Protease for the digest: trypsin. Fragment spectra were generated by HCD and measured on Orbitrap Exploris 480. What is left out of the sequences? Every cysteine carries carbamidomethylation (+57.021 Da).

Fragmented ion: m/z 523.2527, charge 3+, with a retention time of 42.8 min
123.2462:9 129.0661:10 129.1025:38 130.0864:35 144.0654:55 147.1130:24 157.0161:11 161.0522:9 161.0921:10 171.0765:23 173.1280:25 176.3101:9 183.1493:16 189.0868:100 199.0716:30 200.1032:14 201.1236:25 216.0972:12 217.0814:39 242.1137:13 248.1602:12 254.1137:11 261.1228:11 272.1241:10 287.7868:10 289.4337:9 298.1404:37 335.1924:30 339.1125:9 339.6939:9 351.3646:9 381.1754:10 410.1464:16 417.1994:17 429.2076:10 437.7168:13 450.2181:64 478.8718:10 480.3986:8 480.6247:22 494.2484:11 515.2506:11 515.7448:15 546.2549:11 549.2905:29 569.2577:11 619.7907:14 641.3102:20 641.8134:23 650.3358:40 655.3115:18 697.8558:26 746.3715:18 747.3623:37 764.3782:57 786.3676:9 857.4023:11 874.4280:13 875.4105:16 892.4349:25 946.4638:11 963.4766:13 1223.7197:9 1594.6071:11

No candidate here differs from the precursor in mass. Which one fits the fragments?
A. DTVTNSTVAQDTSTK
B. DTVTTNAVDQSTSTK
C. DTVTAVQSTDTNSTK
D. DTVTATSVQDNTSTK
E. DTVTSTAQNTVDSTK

E fits best.

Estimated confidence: near certain, 99%
Fragment matches: 129.10 is y1-H2O; 130.09 is y1-NH3; 147.11 is y1; 173.13 is int(TV-CO); 189.09 is a2; 199.07 is b2-H2O; 200.10 is int(AQ); 201.12 is int(TV); 216.10 is int(NT); 217.08 is b2; 248.16 is y2; 298.14 is b3-H2O; 335.19 is y3; 417.20 is b4; 437.72 is y8-H2O++; 450.22 is y4; 549.29 is y5; 650.34 is y6; 746.37 is y7-H2O; 764.38 is y7; 786.37 is b8-H2O; 874.43 is y8-H2O; 875.41 is y8-NH3; 892.43 is y8; 963.48 is y9